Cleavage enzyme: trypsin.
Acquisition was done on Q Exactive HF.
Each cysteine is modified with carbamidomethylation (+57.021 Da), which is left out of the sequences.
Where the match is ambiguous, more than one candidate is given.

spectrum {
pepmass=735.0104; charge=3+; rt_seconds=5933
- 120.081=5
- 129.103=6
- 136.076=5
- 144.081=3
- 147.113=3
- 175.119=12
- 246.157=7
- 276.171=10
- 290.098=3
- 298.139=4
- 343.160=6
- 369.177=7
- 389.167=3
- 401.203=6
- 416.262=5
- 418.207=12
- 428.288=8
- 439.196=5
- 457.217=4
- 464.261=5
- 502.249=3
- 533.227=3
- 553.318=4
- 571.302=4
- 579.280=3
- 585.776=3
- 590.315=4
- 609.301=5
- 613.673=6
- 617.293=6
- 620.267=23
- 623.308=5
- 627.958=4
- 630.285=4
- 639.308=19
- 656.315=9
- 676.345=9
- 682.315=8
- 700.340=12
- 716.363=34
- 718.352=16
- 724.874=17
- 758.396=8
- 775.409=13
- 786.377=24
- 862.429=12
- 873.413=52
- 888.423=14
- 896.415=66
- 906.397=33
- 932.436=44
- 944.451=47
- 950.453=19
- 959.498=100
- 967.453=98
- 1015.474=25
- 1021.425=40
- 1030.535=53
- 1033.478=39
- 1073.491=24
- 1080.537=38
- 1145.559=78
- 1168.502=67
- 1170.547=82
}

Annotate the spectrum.
y1 175.119 | y2 276.171 | y5 639.308 | y6 786.377 | y7 873.413 | y8 944.451 | y9 1073.491 | y10 1170.547 | y10++ 585.776 | b6 617.293 | b7 716.363 | b9 932.436 | b10 1033.478 | b12++ 630.285 | b10-H2O 1015.474 | internal PEA 298.139 | imm F 120.081

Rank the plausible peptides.
KGSNETVSETPEASFFTDTR (confident)

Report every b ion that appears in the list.
b6, b7, b9, b10 and b12.

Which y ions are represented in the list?
y1, y2, y5, y6, y7, y8, y9 and y10.

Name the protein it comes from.
Uncharacterized protein (TGRH88_030190, A0A7J6K7B3, Toxoplasma gondii), residues 583 to 602.